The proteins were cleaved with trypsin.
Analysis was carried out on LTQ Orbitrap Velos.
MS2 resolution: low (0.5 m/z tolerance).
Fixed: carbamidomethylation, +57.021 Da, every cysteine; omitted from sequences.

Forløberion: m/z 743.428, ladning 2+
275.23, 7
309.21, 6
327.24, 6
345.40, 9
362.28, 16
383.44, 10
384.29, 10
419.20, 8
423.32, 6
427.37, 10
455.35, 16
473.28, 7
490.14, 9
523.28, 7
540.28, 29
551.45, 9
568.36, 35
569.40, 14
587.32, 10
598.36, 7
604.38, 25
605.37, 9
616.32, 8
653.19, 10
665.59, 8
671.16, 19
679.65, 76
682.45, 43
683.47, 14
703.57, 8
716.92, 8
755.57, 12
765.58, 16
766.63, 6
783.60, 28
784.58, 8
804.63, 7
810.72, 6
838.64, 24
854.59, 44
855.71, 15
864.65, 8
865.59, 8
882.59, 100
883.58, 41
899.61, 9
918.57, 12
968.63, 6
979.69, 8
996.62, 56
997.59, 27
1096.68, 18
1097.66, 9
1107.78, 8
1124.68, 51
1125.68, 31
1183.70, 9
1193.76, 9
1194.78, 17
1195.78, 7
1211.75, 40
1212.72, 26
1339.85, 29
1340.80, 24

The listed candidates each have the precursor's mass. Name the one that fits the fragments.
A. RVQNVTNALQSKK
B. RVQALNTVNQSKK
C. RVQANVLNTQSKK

Answer: B
Matching the b and y ions to the spectrum gives 12 for A, 20 for B and 13 for C.

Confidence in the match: high
Assigned peaks: 882.59 (b8) | 996.62 (b9) | 1124.68 (b10) | 854.59 (a8) | 682.45 (b6) | 883.58 (b8 iso1) | 1211.75 (b11) | 568.36 (b5) | 1125.68 (b10 iso1) | 1339.85 (b12) | 783.60 (b7) | 997.59 (b9 iso1) | 604.38 (y5) | 1340.80 (b12 iso1) | 1096.68 (a10) | 1194.78 (b11-17) | 765.58 (b7-18) | 362.28 (y3) | 455.35 (b4) | 569.40 (b5 iso1) | 683.47 (b6 iso1) | 918.57 (y8) | 587.32 (y5-17) | 427.37 (a4) | 384.29 (b3) | 1193.76 (b11-18) | 1183.70 (a11) | 605.37 (y5 iso1) | 551.45 (b5-17) | 865.59 (b8-17) | 784.58 (b7 iso1) | 703.57 (y6) | 864.65 (b8-18) | 804.63 (y7) | 1195.78 (b11-17 iso1) | 275.23 (y2) | 473.28 (y4-17) | 968.63 (a9)